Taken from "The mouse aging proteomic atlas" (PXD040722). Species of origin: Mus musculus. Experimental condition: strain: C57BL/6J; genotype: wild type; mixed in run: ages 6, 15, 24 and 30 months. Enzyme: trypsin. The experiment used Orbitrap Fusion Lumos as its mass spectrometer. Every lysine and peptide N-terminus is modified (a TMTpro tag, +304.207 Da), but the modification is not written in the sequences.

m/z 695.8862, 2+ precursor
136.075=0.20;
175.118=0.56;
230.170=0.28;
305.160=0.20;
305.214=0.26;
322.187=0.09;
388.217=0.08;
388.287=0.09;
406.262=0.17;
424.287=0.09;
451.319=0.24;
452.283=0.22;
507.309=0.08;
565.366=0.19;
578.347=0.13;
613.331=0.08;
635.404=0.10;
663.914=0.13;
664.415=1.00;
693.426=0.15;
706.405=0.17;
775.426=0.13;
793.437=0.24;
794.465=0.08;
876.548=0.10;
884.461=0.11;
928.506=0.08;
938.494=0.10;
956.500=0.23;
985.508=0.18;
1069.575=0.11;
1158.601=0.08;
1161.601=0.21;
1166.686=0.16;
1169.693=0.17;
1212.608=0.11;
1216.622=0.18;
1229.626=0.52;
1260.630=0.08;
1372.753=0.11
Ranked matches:
#1 TTAQSYIFR (confidence 0.99)
PTMs: only the fixed ones; Precursor error: +0.1 ppm; Cleavages seen: 8 of 8; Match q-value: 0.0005; Protein: Myomesin-1 (Myom1, Q62234); Position in protein: 782-790; Taxon: Mus musculus; Measured neutral mass: 1389.758 Da; Specificity: one end was not made by the enzyme; Order not shown by the fragments: none
Marked peaks: 136.08 = Y immonium | 175.12 = y1 | 305.16 = y2-NH3 | 305.21 = intact tag | 322.19 = y2 | 406.26 = b1 | 507.31 = b2 | 578.35 = b3 | 706.41 = b4 | 775.43 = b5-H2O | 793.44 = b5 | 884.46 = y7 | 928.51 = a6 | 938.49 = b6-H2O | 956.50 = b6 | 985.51 = y8 | 1069.58 = b7